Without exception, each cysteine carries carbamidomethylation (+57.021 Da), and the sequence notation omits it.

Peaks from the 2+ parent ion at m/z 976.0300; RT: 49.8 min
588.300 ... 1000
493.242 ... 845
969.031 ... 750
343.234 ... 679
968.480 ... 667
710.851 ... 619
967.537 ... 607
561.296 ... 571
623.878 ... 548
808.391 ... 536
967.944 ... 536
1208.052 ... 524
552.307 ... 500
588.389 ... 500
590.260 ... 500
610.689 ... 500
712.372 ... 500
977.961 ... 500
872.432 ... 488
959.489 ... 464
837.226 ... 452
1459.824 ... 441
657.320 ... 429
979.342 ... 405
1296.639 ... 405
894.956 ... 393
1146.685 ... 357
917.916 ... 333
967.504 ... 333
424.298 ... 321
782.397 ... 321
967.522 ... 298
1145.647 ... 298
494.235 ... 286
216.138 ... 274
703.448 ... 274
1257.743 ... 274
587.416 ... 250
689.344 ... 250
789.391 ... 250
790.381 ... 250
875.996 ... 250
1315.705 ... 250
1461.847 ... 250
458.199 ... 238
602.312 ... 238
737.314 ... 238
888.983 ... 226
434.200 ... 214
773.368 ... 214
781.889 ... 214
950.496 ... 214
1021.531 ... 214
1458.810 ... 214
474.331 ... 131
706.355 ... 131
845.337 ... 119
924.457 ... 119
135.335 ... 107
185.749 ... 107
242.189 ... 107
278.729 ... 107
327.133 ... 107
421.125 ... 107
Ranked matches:
1. NSKYNSLTINNDITLLK: 0.90
Calculated monoisotopic mass: 1950.0422 Da | Error: +1.7 ppm | Matched intensity: 15% | Bond coverage: 5 of 16 | Measured neutral mass: 1950.045 Da
Peak annotations:
  474.331 y4
  587.416 y5 +I
  1257.743 y11
  1458.810 y13 +NS
  493.242 b4
  1021.531 b9
  242.189 y2-18
  590.260 b5-17
  789.391 b7-18
  790.381 b7-17
  967.522 precursor-17^2

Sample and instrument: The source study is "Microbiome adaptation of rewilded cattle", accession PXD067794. The sample under study is from Bos taurus. Experimental condition: material: feces; setting: rewilded free-ranging herd, forest and coastal foraging; extract: microbial cell protein, in-gel tryptic digest. Proteins were subjected to digestion with trypsin. Measurements were performed with timsTOF Pro as the instrument.